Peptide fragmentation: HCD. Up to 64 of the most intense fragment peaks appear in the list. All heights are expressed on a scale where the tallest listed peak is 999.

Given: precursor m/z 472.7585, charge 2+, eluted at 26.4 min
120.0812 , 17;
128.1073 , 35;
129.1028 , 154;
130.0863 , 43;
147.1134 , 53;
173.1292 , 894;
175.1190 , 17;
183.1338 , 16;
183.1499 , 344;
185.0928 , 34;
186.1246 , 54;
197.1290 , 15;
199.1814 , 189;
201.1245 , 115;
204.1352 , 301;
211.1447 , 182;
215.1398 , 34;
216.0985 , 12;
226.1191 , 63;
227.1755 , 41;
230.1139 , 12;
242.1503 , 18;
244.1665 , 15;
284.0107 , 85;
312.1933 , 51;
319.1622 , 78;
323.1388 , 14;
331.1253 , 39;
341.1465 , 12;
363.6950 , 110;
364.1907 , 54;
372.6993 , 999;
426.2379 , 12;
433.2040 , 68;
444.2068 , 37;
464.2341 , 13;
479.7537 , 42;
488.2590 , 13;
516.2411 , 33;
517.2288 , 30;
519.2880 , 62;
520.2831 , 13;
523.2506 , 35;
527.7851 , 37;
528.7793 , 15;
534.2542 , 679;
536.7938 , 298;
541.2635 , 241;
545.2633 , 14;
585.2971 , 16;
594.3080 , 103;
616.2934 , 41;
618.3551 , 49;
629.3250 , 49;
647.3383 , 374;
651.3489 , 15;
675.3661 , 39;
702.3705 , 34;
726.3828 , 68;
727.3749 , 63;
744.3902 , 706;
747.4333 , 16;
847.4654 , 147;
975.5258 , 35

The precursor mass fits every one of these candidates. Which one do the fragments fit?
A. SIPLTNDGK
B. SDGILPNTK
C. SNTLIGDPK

Option: A; peptide: SIPLTNDGK. b and y ions with a match: 9 for A, 1 for B and 2 for C.

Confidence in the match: 99%
Marked peaks: 129.1028: y1-H2O; 130.0863: y1-NH3; 147.1134: y1; 173.1292: a2; 183.1499: int. IP-CO; 186.1246: y2-H2O; 197.1290: int. LT-H2O; 201.1245: b2; 204.1352: y2; 211.1447: int. IP; 215.1398: int. LT; 216.0985: int. TN; 312.1933: int. PLT; 319.1622: y3; 331.1253: int. TND; 363.6950: y7-H2O²⁺; 372.6993: y7²⁺; 426.2379: int. PLTN; 433.2040: y4; 516.2411: y5-H2O; 517.2288: y5-NH3; 534.2542: y5; 541.2635: int. PLTND; 629.3250: y6-H2O; 647.3383: y6; 726.3828: y7-H2O; 744.3902: y7